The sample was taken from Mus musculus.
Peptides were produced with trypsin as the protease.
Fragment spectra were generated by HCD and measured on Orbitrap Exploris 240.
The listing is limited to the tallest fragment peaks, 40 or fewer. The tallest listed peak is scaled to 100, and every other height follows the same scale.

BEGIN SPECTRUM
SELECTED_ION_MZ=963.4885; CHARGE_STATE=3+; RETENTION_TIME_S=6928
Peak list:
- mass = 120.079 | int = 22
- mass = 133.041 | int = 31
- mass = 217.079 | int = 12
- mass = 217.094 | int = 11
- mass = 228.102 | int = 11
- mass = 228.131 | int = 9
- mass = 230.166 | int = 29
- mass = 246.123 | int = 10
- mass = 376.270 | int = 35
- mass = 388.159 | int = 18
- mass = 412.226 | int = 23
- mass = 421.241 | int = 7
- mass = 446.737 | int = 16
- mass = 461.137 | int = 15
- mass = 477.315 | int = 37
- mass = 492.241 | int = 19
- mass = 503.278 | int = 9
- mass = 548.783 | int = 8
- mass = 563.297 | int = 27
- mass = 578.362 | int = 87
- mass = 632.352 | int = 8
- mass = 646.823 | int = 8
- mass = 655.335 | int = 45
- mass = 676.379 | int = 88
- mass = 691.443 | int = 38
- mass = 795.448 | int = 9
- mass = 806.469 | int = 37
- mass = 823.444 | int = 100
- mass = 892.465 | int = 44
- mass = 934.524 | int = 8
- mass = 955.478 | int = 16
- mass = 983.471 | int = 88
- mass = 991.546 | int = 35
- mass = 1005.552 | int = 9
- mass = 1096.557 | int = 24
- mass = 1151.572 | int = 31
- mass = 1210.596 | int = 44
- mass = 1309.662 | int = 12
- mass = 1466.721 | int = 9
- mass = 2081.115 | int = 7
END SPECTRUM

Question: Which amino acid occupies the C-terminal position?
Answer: Residue: lysine (K).

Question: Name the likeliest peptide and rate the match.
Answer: (+229.16)-MTTLFC(+57.02)INVLSEVC(+57.02)GQDITTK(+229.16), probability 99%

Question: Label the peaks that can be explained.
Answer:
120.079 imm. F
133.041 imm. C(cam)
217.079 int. SE
228.131 int. IN
230.166 intact tag
376.270 y1
388.159 int. C(+57.02)IN
461.137 int. C(+57.02)GQD
477.315 y2
563.297 b3
578.362 y3
676.379 b4
691.443 y4
795.448 a5
806.469 y5
823.444 b5
934.524 y6
955.478 a6
983.471 b6
991.546 y7
1096.557 b7
1151.572 y8
1210.596 b8
1309.662 b9
1466.721 y11

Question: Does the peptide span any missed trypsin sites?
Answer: The peptide contains none.

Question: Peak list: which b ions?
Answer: b3, b4, b5, b6, b7, b8 and b9.

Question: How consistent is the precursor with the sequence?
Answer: Calculation gives m/z 963.5039, hence an error of -16.0 ppm.

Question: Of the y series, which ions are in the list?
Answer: y1, y2, y3, y4, y5, y6, y7, y8 and y11.